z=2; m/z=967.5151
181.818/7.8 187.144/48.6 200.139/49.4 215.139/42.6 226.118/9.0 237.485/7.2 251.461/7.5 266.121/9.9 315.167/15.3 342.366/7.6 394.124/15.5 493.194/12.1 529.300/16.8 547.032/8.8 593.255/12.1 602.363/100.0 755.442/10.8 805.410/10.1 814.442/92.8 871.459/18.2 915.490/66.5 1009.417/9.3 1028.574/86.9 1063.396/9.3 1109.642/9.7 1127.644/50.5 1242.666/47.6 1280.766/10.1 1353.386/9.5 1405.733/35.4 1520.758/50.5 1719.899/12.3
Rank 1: TIAKDYDVLTPDGSVALR (confident, 99%)
Mods: none | Matched intensity: 86% | Taxon: Chlorobaculum tepidum | Neutral mass: 1933.016 Da | Stretches of unproven order: T1-I2, A3-K4, P11-D12, G13-R18
Labelled peaks:
181.818/7.8 [unknown] 187.144/48.6 [a2] 200.139/49.4 [int. AK] 215.139/42.6 [b2] 226.118/9.0 [unknown] 237.485/7.2 [unknown] 251.461/7.5 [unknown] 266.121/9.9 [unknown] 315.167/15.3 [int. AKD] 342.366/7.6 [unknown] 394.124/15.5 [int. DYD] 493.194/12.1 [int. DYDV] 529.300/16.8 [b5] 547.032/8.8 [unknown] 593.255/12.1 [unknown] 602.363/100.0 [y6] 755.442/10.8 [unknown] 805.410/10.1 [unknown] 814.442/92.8 [y8] 871.459/18.2 [b17-H2O²⁺] 915.490/66.5 [y9] 1009.417/9.3 [unknown] 1028.574/86.9 [y10] 1063.396/9.3 [unknown] 1109.642/9.7 [y11-H2O] 1127.644/50.5 [y11] 1242.666/47.6 [y12] 1280.766/10.1 [unknown] 1353.386/9.5 [unknown] 1405.733/35.4 [y13] 1520.758/50.5 [y14] 1719.899/12.3 [y16]

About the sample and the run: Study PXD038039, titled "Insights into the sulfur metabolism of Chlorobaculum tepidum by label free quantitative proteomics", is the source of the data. Material from Chlorobaculum tepidum TLS was analysed. The sample: material: extracellular sulfur globules; time: 20 hours post incubation. The enzyme used for digestion was trypsin. Fragmented using HCD.